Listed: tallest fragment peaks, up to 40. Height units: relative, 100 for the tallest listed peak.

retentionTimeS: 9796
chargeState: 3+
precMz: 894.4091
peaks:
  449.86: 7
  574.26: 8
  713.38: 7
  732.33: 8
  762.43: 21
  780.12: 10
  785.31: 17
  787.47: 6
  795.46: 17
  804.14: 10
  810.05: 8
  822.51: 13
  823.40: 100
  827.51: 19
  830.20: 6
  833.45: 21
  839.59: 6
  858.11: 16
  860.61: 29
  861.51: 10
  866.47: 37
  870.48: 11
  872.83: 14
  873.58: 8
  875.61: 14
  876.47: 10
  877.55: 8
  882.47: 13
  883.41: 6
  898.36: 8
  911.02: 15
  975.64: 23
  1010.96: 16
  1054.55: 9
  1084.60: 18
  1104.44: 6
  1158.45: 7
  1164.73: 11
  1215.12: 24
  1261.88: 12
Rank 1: [TMT6plex]-DDNPNLPPFQRPEAEAM[Oxidation]C[Carbamidomethyl]TSF
Assignment confidence: 0.99
PTMs: a TMT 6/10/11-plex tag on the N-terminus, oxidation on M17 and carbamidomethylation on C18
Chemical formula: C112[13C]4H174N29[15N]O39S2
Calculated monoisotopic mass: 2680.2100 Da
Explained intensity: 44%
Cleavages seen: 12 of 20
Species: Rattus norvegicus
Observed mass: 2680.205 Da
Order not shown by the fragments: D1-N3, P4-N5, F9-R11, P12-E13, S20-F21
Marked peaks: b13-H2O²⁺ = 866.47; b19²⁺ = 1215.12; b15²⁺ = 975.64; b11²⁺ = 762.43; b17²⁺ = 1084.60; b5 = 785.31; y13²⁺ = 795.46; b16²⁺ = 1010.96; b14²⁺ = 911.02; b13²⁺ = 875.61; a6 = 870.48; b18²⁺ = 1164.73; y18²⁺ = 1054.55; b3 = 574.26; b6 = 898.36; y6 = 732.33; y10 = 1158.45; b6²⁺ = 449.86

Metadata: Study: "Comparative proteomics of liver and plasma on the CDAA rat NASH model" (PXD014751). The sample was prepared from Rattus norvegicus. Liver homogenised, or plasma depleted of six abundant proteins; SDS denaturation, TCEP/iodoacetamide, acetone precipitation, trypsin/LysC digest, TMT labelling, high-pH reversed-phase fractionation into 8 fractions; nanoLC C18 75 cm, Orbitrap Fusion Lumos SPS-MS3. Sample conditions: strain: Han Wistar (RjHan:WI); time: 12 weeks on diet; diet: CDAA and CSAA animals mixed in one TMT plex. The protease used was trypsin. Spectra were acquired by CID fragmentation; the instrument was Orbitrap Fusion Lumos. Fragments were measured at unit resolution, so match them within 0.5 m/z.